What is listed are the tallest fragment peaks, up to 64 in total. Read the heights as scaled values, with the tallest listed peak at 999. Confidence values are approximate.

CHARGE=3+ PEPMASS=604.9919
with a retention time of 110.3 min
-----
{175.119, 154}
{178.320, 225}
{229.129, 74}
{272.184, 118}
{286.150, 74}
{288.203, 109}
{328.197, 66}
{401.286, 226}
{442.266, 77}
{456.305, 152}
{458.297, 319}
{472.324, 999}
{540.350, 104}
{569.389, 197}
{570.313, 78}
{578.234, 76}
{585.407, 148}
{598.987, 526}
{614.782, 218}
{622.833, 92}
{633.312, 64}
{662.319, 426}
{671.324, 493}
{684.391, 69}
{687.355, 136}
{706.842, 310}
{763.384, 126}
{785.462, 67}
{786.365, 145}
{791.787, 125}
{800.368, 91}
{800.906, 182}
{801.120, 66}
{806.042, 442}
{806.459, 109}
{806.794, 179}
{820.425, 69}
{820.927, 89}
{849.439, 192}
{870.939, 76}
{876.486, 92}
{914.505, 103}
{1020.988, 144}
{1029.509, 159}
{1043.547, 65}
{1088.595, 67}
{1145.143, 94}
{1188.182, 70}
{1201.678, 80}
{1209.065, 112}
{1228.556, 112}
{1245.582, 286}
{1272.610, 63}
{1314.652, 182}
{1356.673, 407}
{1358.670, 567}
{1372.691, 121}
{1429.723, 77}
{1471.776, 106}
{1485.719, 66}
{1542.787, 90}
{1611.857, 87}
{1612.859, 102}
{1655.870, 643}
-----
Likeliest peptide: VLVEEPSEEDTIAILR (confident, 99%)
Calculated mass: 1811.9517 Da
Mass error: +1.2 ppm
Explained intensity: 54%
Cleavages seen: 14 of 15
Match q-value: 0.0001
Measured neutral mass: 1811.954 Da
Stretches of unproven order: D10-T11
Peak assignments:
mz,ion
472.32,y4
1655.87,c15
1358.67,c12
598.99,precursor-H2O^3
1356.67,z12
458.30,c4
1245.58,c11
401.29,y3
569.39,z5
849.44,z15^2
800.91,y14^2
1029.51,c9
175.12,y1
456.31,z4
585.41,y5
1372.69,y12
272.18,z2
1228.56,b11
288.20,y2
914.51,z8
1542.79,c14
570.31,b5
684.39,c6
785.46,z7
1485.72,z13
1043.55,z9

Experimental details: Sample conditions: organism: Homo sapiens; method: Orbitrap Fusion Lumos, trypsin digest, EThcD. Protease used: trypsin. Fragmentation used: EThcD.